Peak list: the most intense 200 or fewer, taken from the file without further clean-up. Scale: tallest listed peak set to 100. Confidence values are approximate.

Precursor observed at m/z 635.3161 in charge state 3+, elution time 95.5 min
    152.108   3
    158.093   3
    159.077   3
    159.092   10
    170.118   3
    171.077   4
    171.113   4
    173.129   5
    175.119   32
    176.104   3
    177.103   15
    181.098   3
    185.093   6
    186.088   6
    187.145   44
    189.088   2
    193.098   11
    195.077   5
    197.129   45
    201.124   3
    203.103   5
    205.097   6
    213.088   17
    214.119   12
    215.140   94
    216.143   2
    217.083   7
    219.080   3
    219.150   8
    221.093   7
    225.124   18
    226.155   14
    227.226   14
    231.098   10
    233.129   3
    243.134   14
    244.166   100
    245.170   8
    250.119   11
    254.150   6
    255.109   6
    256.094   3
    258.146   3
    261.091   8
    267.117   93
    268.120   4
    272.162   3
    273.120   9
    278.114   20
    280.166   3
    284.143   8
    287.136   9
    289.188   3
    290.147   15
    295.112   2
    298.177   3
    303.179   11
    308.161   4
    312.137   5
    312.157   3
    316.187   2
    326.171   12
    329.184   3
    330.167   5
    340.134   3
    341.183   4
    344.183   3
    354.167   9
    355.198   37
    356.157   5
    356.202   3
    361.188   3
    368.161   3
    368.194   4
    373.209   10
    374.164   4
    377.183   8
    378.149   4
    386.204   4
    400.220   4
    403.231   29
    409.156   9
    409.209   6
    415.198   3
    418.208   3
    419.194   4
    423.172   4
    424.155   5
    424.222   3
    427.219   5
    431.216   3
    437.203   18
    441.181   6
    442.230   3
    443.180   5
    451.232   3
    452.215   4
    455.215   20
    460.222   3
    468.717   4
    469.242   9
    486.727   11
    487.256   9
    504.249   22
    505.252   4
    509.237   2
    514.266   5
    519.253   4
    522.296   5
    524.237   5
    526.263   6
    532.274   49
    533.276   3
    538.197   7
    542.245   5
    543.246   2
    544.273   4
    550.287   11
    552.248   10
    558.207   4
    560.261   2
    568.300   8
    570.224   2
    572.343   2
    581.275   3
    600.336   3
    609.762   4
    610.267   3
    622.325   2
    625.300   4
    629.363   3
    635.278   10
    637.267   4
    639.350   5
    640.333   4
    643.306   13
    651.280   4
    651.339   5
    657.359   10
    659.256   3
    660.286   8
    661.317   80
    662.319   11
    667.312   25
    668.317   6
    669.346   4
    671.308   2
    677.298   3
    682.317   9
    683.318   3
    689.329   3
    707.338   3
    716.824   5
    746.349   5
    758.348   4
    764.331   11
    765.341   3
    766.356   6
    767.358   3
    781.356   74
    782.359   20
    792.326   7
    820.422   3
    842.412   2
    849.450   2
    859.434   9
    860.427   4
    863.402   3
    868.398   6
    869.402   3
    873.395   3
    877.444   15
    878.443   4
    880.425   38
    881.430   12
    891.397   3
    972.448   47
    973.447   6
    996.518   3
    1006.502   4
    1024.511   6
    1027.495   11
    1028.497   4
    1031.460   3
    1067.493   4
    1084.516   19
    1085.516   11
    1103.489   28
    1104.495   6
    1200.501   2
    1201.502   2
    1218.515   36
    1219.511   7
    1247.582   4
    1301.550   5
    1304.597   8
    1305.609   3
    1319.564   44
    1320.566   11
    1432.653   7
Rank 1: ITGQSLGYGFVNYMEPK, probability 0.99
Modifications: none
Chemical formula: C87H130N20O26S
Theoretical neutral mass: 1902.9186 Da
Error: +4.1 ppm
Bond coverage: 14 of 16
Precursor neutral mass: 1902.926 Da
Assignments: y2 at 244.17; y3 at 373.21; y4 at 504.25; y5 at 667.31; y6 at 781.36; y7 at 880.43; y8 at 1027.50; y9 at 1084.52; y10 at 1247.58; y11 at 1304.60; b2 at 215.14; b3 at 272.16; b4 at 400.22; b5 at 487.26; b6 at 600.34; b7 at 657.36; b8 at 820.42; b9 at 877.44; b10 at 1024.51; y2-H2O at 226.16; y3-H2O at 355.20; y6-NH3 at 764.33; y7-NH3 at 863.40; y9-NH3 at 1067.49; b2-H2O at 197.13; b3-H2O at 254.15; b5-H2O at 469.24; b7-H2O at 639.35; b7-NH3 at 640.33; b9-H2O at 859.43; b10-H2O at 1006.50; a2 at 187.15; a6 at 572.34; a7 at 629.36; a9 at 849.45; a10 at 996.52; int. GQS-H2O at 255.11; int. SLG at 258.15; int. GQS at 273.12; int. GYG at 278.11; int. TGQ at 287.14; int. QSL at 329.18; int. FVN at 361.19; int. YGF at 368.16; int. VNY at 377.18; int. GQSL at 386.20; int. NYM at 409.16; int. GFVN at 418.21; int. YME at 424.16; int. NYME at 538.20; b2 13C at 216.14; y2 13C at 245.17; y3-H2O 13C at 356.20; y4 13C at 505.25; y5 13C at 668.32; y6-NH3 13C at 765.34; y6 13C at 782.36; b9 13C at 878.44; y7 13C at 881.43; y8 13C at 1028.50; y9 13C at 1085.52; y11 13C at 1305.61

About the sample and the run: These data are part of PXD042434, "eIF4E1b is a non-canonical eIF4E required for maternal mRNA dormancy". Sample origin: Danio rerio. Digestion of the proteins employed trypsin. Note that fragmentation was by HCD.